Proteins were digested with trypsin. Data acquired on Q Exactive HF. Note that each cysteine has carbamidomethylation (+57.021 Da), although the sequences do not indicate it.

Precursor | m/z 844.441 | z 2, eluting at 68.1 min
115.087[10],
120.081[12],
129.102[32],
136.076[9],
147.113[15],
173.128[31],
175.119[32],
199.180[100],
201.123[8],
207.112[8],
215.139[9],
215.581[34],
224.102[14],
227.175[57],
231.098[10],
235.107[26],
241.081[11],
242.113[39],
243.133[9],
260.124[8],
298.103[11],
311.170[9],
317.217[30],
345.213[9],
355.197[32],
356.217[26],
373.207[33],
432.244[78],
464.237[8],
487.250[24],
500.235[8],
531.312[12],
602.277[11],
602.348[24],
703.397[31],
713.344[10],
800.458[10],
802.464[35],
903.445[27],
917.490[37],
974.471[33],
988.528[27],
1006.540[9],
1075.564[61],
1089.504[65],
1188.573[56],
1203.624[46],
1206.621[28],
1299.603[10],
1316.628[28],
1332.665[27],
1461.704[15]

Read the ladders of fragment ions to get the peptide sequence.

The precursor's neutral mass is 1686.867 Da, given m/z 844.441 and charge 2+.

y ladder, starting at 19.018 for water plus a proton, read from the C-terminus:
y1 147.113: +128.095 = K
y3 317.217: +170.104 = tentatively A + V, or G + L/I, order unknown
y4 432.244: +115.027 = D
y5 531.312: +99.068 = V
y6 602.348: +71.036 = A
y7 703.397: +101.049 = T
y8 802.464: +99.067 = V
y9 917.490: +115.026 = maybe D
y10 988.528: +71.038 = A
y11 1075.564: +87.036 = S
y? 1203.624: +128.060 = tentatively Q, or A + G, order unknown
y? 1332.665: +129.041 = E
y? 1461.704: +129.039 = E
MH+ - last y ion: 226.17 = maybe L/I + L/I

b ladder as read from the N-terminus, with a proton (1.007) as the base:
b2 227.175: +226.168 = maybe L/I + L/I
b3 356.217: +129.042 = E

The steps fix <gap 226.168>EE<gap 128.060>SA<gap 115.026>VTAVD<gap 170.104>K, where a mass stands for residues that they leave open.

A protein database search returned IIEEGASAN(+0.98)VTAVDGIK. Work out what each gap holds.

II weighs 226.168, for the gap of 226.168.
GA weighs 128.059, for the gap of 128.060.
N(+0.98) weighs 115.027, for the gap of 115.026.
GI weighs 170.106, for the gap of 170.104.
Peptide mass: 1686.868 Da (calculated).

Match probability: 99%
Fragment assignments: y1 = 147.113, y3 = 317.217, y4 = 432.244, y5 = 531.312, y6 = 602.348, y7 = 703.397, y8 = 802.464, y9 = 917.490, y10 = 988.528, y11 = 1075.564, y13 = 1203.624, y14 = 1332.665, y15 = 1461.704, b2 = 227.175, b3 = 356.217, y1-H2O = 129.102, a2 = 199.180, internal-VT-CO = 173.128, internal-VT = 201.123, internal-IE-CO = 215.139, internal-IE = 243.133